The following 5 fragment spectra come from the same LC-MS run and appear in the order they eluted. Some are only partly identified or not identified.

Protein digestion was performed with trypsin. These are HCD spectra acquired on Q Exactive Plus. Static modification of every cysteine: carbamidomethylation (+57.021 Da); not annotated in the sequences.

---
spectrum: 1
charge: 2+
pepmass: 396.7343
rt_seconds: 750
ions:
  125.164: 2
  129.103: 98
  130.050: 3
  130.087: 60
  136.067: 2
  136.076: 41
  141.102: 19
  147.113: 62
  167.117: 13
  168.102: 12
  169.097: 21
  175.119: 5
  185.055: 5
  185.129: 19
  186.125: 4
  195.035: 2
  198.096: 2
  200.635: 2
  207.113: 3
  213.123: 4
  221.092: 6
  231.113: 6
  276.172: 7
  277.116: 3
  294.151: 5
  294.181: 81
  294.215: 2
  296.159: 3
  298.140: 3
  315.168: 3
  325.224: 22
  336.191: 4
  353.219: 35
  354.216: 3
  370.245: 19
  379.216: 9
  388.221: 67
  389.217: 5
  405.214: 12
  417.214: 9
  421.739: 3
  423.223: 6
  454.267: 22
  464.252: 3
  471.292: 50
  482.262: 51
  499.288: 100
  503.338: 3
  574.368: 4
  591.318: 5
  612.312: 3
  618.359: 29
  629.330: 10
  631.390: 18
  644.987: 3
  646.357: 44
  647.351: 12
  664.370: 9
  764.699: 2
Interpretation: unassigned

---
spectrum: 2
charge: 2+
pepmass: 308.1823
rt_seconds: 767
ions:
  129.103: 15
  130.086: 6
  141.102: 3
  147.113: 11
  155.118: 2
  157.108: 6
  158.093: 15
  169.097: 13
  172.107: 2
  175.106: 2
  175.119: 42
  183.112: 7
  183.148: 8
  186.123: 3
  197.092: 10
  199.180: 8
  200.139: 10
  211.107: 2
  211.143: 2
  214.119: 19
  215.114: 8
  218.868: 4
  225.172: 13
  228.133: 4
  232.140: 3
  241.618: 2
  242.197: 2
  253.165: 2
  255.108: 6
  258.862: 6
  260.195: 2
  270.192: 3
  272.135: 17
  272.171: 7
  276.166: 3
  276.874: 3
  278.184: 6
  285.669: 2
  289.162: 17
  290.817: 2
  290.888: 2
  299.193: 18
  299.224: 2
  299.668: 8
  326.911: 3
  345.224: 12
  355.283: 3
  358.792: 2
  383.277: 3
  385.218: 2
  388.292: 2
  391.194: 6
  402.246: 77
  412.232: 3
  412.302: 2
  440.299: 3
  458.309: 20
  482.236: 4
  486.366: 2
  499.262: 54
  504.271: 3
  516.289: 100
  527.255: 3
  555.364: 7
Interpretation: VGGGIGR
Conf.: very low
Other possibilities: VGGGLGR (very low)
The sequence fits with Ile and with Leu.
Assignments under the best match:
- y1+, 175.119
- y2+, 232.140
- y3+, 345.224
- y4+, 402.246
- y6+, 516.289
- b3+, 214.119
- y1-H2O+, 157.108
- y1-NH3+, 158.093
- y2-NH3+, 215.114
- y4-NH3+, 385.218
- y6-NH3+, 499.262
- a2+, 129.103
- a3+, 186.123
- precursor-NH3++, 299.668
- internal GGI, 228.133

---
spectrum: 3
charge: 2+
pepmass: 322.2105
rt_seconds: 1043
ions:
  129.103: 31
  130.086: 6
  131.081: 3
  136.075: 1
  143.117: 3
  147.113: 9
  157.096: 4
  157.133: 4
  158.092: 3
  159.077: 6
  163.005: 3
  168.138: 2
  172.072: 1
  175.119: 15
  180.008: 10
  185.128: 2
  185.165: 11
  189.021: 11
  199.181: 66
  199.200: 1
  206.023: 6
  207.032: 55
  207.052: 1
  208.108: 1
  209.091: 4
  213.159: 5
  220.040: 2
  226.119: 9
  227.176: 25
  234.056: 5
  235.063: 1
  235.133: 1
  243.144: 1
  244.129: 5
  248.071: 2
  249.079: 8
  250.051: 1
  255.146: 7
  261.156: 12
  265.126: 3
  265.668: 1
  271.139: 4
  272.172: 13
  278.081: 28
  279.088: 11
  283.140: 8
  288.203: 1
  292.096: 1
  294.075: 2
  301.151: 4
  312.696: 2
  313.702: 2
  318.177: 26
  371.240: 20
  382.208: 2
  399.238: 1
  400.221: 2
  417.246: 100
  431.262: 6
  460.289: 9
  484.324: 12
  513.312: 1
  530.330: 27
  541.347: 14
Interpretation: VLVAGGK
Conf.: low
Assignments:
- y1+, 147.113
- y3+, 261.156
- y5+, 431.262
- b2+, 213.159
- y1-H2O+, 129.103
- y1-NH3+, 130.086
- y3-H2O+, 243.144
- y3-NH3+, 244.129
- a2+, 185.165
- precursor-NH3++, 313.702

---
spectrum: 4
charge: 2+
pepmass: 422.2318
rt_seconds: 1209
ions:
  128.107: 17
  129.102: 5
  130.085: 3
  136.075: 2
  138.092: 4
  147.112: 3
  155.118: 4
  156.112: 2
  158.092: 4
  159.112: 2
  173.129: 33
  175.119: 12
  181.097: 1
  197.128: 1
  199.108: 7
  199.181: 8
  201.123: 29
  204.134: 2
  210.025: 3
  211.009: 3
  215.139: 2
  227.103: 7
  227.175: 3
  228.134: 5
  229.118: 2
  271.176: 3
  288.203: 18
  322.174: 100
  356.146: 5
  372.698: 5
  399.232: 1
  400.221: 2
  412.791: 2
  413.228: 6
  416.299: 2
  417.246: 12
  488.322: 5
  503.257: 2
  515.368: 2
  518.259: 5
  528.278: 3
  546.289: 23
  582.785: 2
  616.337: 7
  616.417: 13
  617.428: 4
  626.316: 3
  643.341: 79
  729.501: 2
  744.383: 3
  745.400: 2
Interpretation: LSPEEIR
Conf.: fairly high
Formula: C36H62N10O13
Calculated mass: 842.4498 Da
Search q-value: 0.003
Order taken from the database: L1-S2
Assignments:
- y1+, 175.119
- y2+, 288.203
- y3+, 417.246
- y4+, 546.289
- y5+, 643.341
- y5++, 322.174
- b2+, 201.123
- y1-NH3+, 158.092
- y2-NH3+, 271.176
- y3-H2O+, 399.232
- y3-NH3+, 400.221
- y4-H2O+, 528.278
- y5-NH3+, 626.316
- a2+, 173.129
- precursor-H2O++, 413.228
- internal PE-CO, 199.108
- internal PE, 227.103
- internal PEE, 356.146

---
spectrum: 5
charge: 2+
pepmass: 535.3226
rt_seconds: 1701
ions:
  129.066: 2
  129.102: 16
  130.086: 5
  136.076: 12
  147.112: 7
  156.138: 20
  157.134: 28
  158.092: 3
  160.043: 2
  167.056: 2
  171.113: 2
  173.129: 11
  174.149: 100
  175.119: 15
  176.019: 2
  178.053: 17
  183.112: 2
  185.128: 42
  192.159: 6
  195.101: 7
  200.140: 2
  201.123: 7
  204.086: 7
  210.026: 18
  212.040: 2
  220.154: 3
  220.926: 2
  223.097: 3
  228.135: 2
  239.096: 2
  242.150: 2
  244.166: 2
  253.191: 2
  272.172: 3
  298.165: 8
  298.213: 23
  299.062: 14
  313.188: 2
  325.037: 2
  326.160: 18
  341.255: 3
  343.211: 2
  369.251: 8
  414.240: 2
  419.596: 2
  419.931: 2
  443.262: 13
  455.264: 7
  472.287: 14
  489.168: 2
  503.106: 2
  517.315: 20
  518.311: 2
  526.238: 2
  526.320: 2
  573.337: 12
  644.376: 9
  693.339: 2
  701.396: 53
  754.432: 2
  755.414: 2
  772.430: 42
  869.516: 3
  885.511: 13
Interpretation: LALAGGLDALR
Conf.: medium
Assignments:
- y1+, 175.119
- y6+, 644.376
- y7+, 701.396
- y8+, 772.430
- y9+, 885.511
- y9++, 443.262
- b2+, 185.128
- b3+, 298.213
- b4+, 369.251
- y1-NH3+, 158.092
- a2+, 157.134
- a4+, 341.255
- precursor-H2O++, 526.320
- internal GGL, 228.135
- internal LAG, 242.150
- internal ALAG, 313.188